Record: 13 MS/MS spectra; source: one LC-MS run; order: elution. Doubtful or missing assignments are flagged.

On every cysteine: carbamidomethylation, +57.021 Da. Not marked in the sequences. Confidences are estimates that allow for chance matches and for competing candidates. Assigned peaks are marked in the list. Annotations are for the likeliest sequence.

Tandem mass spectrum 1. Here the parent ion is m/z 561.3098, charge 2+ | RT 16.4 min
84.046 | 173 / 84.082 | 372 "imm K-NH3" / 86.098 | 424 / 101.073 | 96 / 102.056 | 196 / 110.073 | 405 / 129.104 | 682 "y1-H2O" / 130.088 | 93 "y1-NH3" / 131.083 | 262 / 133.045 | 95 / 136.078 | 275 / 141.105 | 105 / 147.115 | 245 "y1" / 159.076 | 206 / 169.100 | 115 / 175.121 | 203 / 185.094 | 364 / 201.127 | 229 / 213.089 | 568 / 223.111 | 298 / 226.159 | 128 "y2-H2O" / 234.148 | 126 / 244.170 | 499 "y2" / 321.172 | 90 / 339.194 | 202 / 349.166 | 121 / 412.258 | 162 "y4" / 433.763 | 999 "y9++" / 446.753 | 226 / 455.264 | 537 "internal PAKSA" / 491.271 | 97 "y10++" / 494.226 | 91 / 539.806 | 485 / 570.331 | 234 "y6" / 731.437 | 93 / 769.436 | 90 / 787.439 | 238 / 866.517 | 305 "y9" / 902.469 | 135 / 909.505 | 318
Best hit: (carb)-PDPAKSAPAPK
Match probability: 45%
Alternatives: PDPAK(carb)SAPAPK (confidence 40%); other (confidence 15%)
The site of the modification is ambiguous.

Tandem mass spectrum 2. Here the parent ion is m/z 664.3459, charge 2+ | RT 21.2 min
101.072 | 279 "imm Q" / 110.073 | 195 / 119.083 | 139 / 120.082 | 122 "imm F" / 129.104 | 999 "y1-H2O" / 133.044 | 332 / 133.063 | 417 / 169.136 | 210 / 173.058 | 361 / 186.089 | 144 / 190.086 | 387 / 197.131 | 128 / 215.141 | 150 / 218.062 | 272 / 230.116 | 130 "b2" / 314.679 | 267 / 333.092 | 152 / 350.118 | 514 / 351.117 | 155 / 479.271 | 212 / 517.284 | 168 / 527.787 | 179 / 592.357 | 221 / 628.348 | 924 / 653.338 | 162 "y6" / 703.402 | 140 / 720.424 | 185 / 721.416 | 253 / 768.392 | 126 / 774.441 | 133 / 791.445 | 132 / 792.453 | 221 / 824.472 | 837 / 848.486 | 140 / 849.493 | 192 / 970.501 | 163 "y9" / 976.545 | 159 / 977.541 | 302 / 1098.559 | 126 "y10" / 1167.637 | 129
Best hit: TQQGFIYQGSAK
Match probability: 40%
Alternatives: other (confidence 60%)

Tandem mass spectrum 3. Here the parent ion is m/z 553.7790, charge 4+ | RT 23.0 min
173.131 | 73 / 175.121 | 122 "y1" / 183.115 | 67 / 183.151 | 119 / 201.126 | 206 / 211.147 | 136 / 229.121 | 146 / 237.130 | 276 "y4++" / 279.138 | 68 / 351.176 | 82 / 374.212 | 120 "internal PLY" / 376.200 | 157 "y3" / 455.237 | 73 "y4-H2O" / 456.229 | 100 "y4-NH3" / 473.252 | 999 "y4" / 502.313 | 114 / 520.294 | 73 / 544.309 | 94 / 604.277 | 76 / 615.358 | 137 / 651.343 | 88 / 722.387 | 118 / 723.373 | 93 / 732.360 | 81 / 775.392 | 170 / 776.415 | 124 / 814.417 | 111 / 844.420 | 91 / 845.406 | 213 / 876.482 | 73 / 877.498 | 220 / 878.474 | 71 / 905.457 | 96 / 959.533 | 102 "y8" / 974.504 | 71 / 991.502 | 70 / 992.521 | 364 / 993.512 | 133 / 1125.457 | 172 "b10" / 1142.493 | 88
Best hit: GSFHCTNTGYKPLYIPSNR
Match probability: 90%
Theoretical neutral mass: 2211.0531 Da
Precursor mass error: +15.2 ppm
Protein's organism: Homo sapiens

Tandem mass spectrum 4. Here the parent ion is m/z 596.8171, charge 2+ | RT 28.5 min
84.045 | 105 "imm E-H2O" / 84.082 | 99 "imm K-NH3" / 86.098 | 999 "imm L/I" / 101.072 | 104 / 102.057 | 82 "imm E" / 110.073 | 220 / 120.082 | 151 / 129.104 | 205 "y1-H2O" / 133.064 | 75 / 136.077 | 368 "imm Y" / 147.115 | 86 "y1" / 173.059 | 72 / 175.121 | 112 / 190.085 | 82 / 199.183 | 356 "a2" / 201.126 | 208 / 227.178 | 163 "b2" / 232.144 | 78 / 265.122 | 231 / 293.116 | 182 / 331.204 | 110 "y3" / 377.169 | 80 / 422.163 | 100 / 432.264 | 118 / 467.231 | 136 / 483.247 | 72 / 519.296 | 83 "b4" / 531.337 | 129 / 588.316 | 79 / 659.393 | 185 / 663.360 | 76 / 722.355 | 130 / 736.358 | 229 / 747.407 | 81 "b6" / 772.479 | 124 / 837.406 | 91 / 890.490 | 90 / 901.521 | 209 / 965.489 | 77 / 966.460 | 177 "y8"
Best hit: IIYEVEDPSK
Match probability: 50%
Alternatives: other (confidence 50%)

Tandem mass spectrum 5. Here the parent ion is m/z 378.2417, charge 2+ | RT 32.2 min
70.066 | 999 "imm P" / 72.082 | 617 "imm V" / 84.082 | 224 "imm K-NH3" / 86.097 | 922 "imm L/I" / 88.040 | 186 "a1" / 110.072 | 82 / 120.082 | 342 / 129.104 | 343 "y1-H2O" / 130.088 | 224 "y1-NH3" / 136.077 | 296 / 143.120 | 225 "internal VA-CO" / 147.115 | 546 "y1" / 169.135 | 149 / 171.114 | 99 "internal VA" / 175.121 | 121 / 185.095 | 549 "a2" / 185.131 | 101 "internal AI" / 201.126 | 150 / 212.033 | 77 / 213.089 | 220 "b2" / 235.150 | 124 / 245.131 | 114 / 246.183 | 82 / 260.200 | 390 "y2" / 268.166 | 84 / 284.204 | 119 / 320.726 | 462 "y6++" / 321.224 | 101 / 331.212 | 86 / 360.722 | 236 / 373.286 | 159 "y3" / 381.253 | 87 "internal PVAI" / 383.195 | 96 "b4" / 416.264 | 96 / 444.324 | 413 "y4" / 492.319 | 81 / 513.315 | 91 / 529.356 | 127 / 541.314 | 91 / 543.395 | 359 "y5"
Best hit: DPVAILK
Match probability: 99%
Theoretical neutral mass: 754.4589 Da
Precursor mass error: +13.2 ppm
Protein's organism: Homo sapiens

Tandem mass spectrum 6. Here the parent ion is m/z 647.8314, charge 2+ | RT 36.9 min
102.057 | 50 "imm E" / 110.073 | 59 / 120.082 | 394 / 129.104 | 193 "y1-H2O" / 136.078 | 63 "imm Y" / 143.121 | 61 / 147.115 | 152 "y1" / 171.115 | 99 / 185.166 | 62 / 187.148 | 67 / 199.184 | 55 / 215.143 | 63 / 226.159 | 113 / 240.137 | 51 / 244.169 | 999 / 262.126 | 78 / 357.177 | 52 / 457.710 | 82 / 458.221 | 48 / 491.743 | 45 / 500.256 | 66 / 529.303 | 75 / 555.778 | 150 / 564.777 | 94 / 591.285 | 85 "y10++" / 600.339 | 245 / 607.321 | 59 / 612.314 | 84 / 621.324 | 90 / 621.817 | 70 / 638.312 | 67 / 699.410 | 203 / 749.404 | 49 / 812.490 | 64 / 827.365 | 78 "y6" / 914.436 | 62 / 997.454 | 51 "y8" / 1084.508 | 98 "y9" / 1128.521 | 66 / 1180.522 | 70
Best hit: LPSAVYCIEDK
Match probability: 85%
Alternatives: other (confidence 15%)
Theoretical neutral mass: 1293.6275 Da
Precursor mass error: +16.0 ppm
Protein's organism: Homo sapiens

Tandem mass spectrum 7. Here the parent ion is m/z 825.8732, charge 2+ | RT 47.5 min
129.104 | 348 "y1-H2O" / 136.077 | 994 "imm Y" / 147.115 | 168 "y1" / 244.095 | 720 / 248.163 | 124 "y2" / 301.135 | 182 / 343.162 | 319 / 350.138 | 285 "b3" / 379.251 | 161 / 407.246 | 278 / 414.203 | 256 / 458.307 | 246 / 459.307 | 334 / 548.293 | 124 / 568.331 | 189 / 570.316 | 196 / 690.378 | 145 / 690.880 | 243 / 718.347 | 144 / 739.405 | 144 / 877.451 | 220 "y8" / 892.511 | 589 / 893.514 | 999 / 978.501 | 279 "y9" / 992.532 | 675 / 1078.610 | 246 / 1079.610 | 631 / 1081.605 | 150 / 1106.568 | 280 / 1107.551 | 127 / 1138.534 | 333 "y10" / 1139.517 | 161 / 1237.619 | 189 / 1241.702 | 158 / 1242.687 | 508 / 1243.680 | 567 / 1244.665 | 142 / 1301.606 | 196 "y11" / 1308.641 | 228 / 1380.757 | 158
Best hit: DAYYCTGDVTAWTK
Match probability: 90%
Theoretical neutral mass: 1649.7032 Da
Precursor mass error: +17.4 ppm
Protein's organism: Homo sapiens

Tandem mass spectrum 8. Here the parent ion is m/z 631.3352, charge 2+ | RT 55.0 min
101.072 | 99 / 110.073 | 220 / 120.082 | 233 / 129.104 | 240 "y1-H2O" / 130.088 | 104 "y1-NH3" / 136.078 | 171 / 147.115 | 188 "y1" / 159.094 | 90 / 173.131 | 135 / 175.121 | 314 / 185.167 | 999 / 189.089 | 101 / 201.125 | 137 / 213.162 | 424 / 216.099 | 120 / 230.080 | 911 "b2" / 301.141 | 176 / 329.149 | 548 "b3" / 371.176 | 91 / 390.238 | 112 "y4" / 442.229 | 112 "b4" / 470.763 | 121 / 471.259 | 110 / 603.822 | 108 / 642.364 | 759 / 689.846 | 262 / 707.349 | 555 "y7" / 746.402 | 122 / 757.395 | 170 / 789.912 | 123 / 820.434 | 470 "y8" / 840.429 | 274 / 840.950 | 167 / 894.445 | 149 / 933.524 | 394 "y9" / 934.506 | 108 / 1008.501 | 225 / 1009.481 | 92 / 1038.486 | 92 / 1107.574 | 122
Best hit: DNVLLGMEGSVK
Match probability: 99%
Theoretical neutral mass: 1260.6384 Da
Precursor mass error: +13.8 ppm
Protein's organism: Homo sapiens

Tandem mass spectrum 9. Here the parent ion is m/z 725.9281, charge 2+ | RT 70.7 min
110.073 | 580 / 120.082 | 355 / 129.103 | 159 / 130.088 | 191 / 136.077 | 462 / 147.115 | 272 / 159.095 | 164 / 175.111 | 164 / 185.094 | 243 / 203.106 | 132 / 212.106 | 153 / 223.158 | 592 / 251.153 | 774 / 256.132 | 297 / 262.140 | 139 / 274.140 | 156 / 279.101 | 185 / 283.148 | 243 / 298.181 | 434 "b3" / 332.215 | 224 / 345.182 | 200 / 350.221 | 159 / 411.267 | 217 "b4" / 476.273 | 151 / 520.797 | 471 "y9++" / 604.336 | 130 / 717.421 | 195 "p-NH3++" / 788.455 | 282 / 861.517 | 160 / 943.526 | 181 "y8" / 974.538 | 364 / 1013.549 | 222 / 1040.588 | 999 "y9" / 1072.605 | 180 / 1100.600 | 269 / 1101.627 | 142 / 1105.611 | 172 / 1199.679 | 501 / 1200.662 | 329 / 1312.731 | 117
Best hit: TPVLPPTITDQIR
Match probability: 55%
Alternatives: other (confidence 45%)

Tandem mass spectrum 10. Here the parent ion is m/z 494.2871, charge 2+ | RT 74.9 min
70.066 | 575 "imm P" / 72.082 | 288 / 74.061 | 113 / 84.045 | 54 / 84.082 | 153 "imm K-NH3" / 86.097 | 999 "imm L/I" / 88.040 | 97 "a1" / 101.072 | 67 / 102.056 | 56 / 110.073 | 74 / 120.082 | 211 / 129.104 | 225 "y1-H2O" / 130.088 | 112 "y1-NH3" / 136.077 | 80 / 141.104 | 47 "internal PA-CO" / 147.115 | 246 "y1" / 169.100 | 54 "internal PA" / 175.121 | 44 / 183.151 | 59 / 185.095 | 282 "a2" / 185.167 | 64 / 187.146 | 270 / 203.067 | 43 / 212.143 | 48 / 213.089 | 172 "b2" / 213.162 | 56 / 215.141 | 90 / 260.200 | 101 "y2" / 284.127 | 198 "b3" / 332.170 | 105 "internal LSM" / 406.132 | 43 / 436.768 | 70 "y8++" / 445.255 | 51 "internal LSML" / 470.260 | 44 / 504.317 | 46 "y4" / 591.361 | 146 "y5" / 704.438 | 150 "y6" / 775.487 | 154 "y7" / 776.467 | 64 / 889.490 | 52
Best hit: DPALSMLIK
Match probability: 99%
Theoretical neutral mass: 986.5471 Da
Precursor mass error: +12.7 ppm
Protein's organism: Homo sapiens

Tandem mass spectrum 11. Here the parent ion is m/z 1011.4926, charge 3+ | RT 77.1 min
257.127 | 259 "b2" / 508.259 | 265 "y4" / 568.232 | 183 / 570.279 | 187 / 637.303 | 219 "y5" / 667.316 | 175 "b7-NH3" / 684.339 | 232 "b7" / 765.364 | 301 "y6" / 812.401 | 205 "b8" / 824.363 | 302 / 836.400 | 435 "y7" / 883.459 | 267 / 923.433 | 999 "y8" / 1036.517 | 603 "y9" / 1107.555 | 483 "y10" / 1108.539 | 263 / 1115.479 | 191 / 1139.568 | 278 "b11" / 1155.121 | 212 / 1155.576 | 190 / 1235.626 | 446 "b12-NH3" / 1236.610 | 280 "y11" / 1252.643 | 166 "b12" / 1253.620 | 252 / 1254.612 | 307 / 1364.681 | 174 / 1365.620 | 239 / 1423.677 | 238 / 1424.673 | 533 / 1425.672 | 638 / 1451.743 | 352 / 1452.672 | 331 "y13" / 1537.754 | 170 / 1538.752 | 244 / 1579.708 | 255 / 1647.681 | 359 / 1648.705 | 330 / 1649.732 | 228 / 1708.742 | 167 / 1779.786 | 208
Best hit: QQGAEAVQAQQLAEGASEQ(deam)ALSAQEGFER
Match probability: 80%
Alternatives: other (confidence 20%)

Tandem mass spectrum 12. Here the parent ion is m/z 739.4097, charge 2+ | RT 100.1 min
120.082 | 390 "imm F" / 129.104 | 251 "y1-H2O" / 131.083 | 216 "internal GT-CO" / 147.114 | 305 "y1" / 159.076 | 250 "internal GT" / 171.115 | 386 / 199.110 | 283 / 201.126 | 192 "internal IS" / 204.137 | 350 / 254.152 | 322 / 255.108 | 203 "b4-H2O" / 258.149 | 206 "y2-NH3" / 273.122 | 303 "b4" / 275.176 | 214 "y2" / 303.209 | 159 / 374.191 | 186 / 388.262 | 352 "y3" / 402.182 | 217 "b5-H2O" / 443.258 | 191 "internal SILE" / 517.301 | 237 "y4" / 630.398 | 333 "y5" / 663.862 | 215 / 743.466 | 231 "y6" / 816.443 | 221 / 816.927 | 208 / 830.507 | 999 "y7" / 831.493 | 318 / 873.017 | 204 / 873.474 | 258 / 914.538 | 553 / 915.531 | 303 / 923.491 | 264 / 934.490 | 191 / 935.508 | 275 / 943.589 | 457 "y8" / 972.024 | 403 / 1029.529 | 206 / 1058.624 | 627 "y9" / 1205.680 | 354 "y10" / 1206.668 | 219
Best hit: GGGTFDISILEIQK
Match probability: 99%
Theoretical neutral mass: 1476.7824 Da
Precursor mass error: +15.2 ppm
Protein's organism: Homo sapiens

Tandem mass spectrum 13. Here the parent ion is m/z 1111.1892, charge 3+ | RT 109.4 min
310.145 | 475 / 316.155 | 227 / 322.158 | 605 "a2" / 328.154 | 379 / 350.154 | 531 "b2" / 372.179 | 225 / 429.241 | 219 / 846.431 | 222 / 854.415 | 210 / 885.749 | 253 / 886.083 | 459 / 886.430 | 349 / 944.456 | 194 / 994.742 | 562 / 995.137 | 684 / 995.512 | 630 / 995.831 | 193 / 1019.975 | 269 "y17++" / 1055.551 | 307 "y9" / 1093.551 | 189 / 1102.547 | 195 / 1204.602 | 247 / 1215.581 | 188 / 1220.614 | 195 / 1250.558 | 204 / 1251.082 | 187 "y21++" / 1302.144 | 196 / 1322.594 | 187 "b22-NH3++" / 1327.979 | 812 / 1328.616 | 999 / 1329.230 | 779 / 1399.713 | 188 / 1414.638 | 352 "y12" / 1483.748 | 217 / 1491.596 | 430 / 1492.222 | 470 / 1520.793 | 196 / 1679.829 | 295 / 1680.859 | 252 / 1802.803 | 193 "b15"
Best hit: YWPTEPGEYAVHVICDDEDIRDSPFIAH
Match probability: 60%
Alternatives: other (confidence 40%)

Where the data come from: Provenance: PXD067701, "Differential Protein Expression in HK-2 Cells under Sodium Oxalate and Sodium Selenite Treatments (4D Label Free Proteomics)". The origin of the sample is Homo sapiens. Experimental condition: strain: HK-2; material: cells; treatment: sodium oxalate. Peptides were generated by digestion with trypsin. Fragmentation by HCD; spectra measured on Q Exactive.